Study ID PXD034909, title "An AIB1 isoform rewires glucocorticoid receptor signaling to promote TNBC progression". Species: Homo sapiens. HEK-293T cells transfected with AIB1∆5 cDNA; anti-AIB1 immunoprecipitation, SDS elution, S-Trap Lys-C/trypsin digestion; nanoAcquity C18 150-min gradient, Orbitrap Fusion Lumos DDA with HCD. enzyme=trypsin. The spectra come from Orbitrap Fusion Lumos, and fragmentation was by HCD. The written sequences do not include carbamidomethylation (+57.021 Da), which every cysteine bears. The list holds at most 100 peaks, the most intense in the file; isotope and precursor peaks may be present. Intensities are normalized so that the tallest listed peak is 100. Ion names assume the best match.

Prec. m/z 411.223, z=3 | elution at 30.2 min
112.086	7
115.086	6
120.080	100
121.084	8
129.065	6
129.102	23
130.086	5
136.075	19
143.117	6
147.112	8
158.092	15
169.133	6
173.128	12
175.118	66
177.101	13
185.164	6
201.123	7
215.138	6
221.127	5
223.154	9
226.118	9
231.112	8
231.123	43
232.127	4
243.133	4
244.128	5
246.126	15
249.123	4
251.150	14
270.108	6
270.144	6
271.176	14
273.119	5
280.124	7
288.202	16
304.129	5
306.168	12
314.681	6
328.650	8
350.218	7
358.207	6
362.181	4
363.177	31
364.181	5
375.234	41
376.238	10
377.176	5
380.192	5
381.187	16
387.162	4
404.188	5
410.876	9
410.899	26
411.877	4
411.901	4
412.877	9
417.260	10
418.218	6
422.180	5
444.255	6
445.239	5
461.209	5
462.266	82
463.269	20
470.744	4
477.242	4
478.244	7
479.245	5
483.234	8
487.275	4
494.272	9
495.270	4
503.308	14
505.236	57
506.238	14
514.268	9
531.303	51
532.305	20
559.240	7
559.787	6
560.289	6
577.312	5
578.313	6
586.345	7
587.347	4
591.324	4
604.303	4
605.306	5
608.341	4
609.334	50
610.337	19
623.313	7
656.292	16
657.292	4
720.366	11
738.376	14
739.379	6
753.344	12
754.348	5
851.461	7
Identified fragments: 175.118 [y1]; 404.188 [y3]; 505.236 [y4]; 604.303 [y5]; 559.787 [y9²⁺]; 417.260 [b3]; 531.303 [b4]; 314.681 [b5²⁺]; 158.092 [y1-NH3]; 273.119 [y2-NH3]; 387.162 [y3-NH3]; 306.168 [b5-NH3²⁺]; 503.308 [a4]; 418.218 [internal-FRN]; 112.086 [imm R-NH3]; 120.080 [imm F]; 121.084 [imm F 13C]; 506.238 [y4 13C]; 532.305 [b4 13C]; 560.289 [y9²⁺ 13C]
Top candidate: LFRNPVTNDR
Certainty: firm
PTMs: none
Chemical formula: C53H86N18O16
Monoisotopic mass: 1230.6469 Da
Share of listed intensity explained: 33%
Backbone bonds with an ion: 7 of 9
Precursor neutral mass: 1230.647 Da
Order taken from the database: F2-R3, N8-D9
Apparently also in the isolation window: DKHLEFSSLR (3+, m/z 411.22): 244.128 [b2]; 288.202 [y2]; 375.234 [y3]; 381.187 [b3]; 462.266 [y4]; 494.272 [b4]; 609.334 [y5]; 623.313 [b5]; 738.376 [y6]; 851.461 [y7]